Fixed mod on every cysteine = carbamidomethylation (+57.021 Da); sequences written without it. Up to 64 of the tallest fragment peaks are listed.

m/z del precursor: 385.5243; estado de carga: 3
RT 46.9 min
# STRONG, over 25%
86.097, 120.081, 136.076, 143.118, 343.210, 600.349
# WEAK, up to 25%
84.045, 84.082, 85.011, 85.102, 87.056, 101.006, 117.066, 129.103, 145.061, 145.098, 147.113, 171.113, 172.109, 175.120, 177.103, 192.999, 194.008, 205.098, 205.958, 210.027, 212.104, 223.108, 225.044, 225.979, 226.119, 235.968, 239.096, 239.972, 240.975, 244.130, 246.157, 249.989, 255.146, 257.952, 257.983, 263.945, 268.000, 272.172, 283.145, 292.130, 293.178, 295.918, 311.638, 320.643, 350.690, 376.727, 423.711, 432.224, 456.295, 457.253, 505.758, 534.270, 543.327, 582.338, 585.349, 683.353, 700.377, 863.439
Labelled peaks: imm(F) (120.08), y3 (343.21), imm(Y) (136.08), y7 2+ (432.22), b2 (145.06), a2 (117.07), y1 (175.12), y4 (457.25), y6 (700.38), y3 2+ (172.11), y5 (585.35), imm(K-NH3) (84.08), y9 2+ (534.27), y8 2+ (505.76), y7-NH3 2+ (423.71), y6 2+ (350.69), y2 (246.16), y7 (863.44), y5 2+ (293.18), imm(N) (87.06), y6-NH3 (683.35), b3 (292.13)
Shortlist:
1) SGFYDKNPAR, almost certain
PTMs: none; Error: -0.5 ppm; Matched intensity: 38%; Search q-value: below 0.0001; Order taken from the database: none

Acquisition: The digest was prepared with trypsin. Acquisition instrument: Q Exactive.